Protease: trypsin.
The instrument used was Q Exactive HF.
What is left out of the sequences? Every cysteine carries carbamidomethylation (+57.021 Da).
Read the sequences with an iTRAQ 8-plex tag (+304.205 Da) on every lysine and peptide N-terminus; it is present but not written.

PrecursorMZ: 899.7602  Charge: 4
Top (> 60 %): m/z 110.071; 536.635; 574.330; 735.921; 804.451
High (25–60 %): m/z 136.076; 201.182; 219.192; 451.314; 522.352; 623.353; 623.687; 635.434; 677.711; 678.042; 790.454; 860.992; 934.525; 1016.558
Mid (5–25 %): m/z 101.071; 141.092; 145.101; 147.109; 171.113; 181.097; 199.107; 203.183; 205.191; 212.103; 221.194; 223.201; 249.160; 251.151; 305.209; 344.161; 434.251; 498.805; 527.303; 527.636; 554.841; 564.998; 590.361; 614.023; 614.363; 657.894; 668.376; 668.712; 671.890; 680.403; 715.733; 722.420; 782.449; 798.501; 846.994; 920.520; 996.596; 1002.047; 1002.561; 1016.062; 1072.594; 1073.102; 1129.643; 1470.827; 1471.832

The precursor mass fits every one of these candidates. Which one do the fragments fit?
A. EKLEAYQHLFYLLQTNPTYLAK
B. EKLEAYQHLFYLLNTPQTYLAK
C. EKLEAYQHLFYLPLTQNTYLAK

A fits best.

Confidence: 0.99
Peak identities: 451.314 y(1), 522.352 y(2), 635.434 y(3), 798.501 y(4), 996.596 y(6), 498.805 y(6)(2+), 434.251 b(1), 554.841 b(4)(2+), 590.361 b(5)(2+), 671.890 b(6)(2+), 1470.827 b(7), 735.921 b(7)(2+), 804.451 b(8)(2+), 536.635 b(8)(3+), 860.992 b(9)(2+), 574.330 b(9)(3+), 934.525 b(10)(2+), 623.353 b(10)(3+), 1016.062 b(11)(2+), 677.711 b(11)(3+), 1072.594 b(12)(2+), 171.113 int. PT-CO, 181.097 int. PT-H2O, 199.107 int. PT, 212.103 int. NP, 251.151 int. HL, 101.071 Q immonium, 110.071 H immonium, 136.076 Y immonium, 305.209 tag ion, 623.687 b(10)(3+) 13C, 678.042 b(11)(3+) 13C, 1016.558 b(11)(2+) 13C, 1073.102 b(12)(2+) 13C, 1471.832 b(7) 13C